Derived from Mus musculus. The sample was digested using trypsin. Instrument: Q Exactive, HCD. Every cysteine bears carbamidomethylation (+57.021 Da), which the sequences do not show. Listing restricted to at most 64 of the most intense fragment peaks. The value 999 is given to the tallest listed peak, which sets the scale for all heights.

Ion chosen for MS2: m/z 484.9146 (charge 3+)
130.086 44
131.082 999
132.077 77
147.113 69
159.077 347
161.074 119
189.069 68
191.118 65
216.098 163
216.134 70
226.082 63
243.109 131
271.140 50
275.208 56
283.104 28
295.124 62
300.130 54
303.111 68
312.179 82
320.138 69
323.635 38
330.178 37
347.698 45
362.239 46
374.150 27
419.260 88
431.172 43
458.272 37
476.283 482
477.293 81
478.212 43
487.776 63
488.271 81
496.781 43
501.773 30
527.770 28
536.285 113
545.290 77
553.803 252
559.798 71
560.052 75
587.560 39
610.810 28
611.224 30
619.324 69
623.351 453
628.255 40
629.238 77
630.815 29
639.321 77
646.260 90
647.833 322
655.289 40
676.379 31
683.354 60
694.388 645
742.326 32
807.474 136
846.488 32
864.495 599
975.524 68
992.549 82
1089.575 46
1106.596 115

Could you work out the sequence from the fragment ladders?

Taking the precursor at m/z 484.9146 with its charge of 3+, we get a neutral mass of 1451.722 Da.

y fragments, read from the C-terminus, starting with one water and one proton (19.018):
y1 147.113: +128.095 = K
y2 275.208: +128.095 = K
y3 362.239: +87.031 = S
y4 419.260: +57.021 = G
y5 476.283: +57.023 = G
y6 623.351: +147.068 = F
y7 694.388: +71.037 = A
y8 807.474: +113.086 = L/I
y9 864.495: +57.021 = G
y10 992.549: +128.054 = Q
y11 1106.596: +114.047 = N
MH+ minus the last y ion: 346.13 = a gap, left open

The b ladder begins at 1.007 (a proton) and is read from the N-terminus:
b2 159.077: +158.070 = possibly A + S, or G + T (order not shown)
b3 216.098: +57.021 = G
b? 646.260: +430.162 = a gap, left open

Between the cleavages of b 216.098 and y 1106.596, by the precursor mass: 131.04 = M

The steps fix [158.070]GMNQGLAFGGSKK, where a mass stands for residues that they leave open. Leu and Ile weigh the same, so both are written L.

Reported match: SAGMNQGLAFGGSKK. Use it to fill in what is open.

Gap 158.070 -> SA (158.069)
Calculated mass 1451.719 Da; observed 1451.722 Da.

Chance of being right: 99%
Peaks accounted for:
130.086 → y1-NH3
131.082 → a2
147.113 → y1
159.077 → b2
161.074 → internal GM-CO
189.069 → internal GM
216.098 → b3
216.134 → internal SK
243.109 → internal NQ
275.208 → y2
300.130 → internal NQG
303.111 → internal GMN
312.179 → y6(2+)
330.178 → internal GGSK
347.698 → y7(2+)
362.239 → y3
374.150 → internal MNQ
419.260 → y4
431.172 → internal GMNQ
458.272 → y5-H2O
476.283 → y5
487.776 → y10-H2O(2+)
488.271 → y10-NH3(2+)
496.781 → y10(2+)
545.290 → y11-NH3(2+)
553.803 → y11(2+)
610.810 → y12-NH3(2+)
619.324 → y12(2+)
623.351 → y6
628.255 → b7-H2O
629.238 → b7-NH3
639.321 → y13-NH3(2+)
646.260 → b7
647.833 → y13(2+)
676.379 → y7-H2O
683.354 → y14(2+)
694.388 → y7
742.326 → b8-NH3
807.474 → y8
846.488 → y9-H2O
864.495 → y9
975.524 → y10-NH3
992.549 → y10
1089.575 → y11-NH3
1106.596 → y11